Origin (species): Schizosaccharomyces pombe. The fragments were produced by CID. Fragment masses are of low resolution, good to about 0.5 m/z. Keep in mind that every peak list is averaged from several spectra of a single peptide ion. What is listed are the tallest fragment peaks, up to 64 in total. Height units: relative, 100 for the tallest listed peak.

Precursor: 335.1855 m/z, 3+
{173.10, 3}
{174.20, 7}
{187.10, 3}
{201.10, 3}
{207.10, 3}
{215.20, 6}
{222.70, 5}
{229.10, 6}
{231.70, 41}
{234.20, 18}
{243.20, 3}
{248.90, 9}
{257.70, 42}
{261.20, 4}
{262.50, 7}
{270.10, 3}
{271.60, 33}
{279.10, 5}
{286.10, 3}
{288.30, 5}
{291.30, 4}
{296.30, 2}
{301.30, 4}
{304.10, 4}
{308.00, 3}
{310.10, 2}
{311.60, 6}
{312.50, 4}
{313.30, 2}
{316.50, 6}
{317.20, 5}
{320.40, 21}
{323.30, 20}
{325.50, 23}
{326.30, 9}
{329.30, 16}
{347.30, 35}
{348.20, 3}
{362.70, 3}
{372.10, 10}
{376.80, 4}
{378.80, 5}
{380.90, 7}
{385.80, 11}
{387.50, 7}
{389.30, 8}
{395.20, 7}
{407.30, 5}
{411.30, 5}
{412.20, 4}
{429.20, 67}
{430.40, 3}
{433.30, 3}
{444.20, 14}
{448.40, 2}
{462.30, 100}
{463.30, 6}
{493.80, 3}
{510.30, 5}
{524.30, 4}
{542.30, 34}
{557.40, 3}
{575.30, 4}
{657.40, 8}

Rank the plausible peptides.
KNEGLDLSK 99%

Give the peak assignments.
234.20	y2
347.30	y3
462.30	y4
231.70	y4++
575.30	y5
243.20	b2
542.30	b5
271.60	b5++
657.40	b6
385.80	b7++
320.40	b6-H2O++
372.10	b3 or y7-H2O++
429.20	b4 or b8++
463.30	y4 isotope

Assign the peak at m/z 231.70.
The ion observed at m/z 231.70 is y4++. It represents the last 4 residues (DLSK), charge 2+.

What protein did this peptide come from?
Iron-sulfur cluster biogenesis chaperone, mitochondrial (ssc1, P22774), residues 289 to 297.

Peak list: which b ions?
b2, b5, b6 and b7.

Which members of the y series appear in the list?
y2, y3, y4 and y5.